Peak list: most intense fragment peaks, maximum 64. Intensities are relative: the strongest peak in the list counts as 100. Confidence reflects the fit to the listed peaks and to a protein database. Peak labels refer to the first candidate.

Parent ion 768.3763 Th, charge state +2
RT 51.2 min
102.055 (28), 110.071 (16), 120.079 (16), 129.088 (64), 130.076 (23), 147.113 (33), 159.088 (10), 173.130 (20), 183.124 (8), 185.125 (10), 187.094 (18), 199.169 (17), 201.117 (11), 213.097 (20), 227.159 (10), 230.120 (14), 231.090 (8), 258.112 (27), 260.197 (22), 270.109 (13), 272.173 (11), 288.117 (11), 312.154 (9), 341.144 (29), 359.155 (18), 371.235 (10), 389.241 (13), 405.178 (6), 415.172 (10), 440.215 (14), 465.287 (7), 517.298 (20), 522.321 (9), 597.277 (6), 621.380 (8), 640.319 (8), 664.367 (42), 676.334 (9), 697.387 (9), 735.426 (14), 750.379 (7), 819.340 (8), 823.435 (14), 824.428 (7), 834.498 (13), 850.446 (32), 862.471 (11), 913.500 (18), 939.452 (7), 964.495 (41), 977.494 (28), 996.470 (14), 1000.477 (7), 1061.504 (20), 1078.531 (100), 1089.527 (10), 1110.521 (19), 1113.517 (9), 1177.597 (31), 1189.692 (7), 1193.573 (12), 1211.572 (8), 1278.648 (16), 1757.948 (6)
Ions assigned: 147.113 y1, 260.197 y2, 389.241 y3, 517.298 y4, 664.367 y5, 850.446 y6, 964.495 y7, 1078.531 y8, 1177.597 y9, 1278.648 y10, 359.155 b4, 1061.504 y8-NH3, 341.144 b4-H2O, 440.215 b5-H2O, 270.109 GET-H2O internal, 288.117 GET internal, 405.178 FQE internal, 415.172 NNW internal, 102.055 imm. E, 120.079 imm. F
Putative IDs:
#1 AGETVNNWFQELK, very high
Mods: none
Elemental formula: C69H102N18O22
Monoisotopic mass: 1534.7416 Da
Observed mass: 1534.738 Da
Residues whose order the peaks leave open: A1-E3

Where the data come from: Digestion enzyme: trypsin.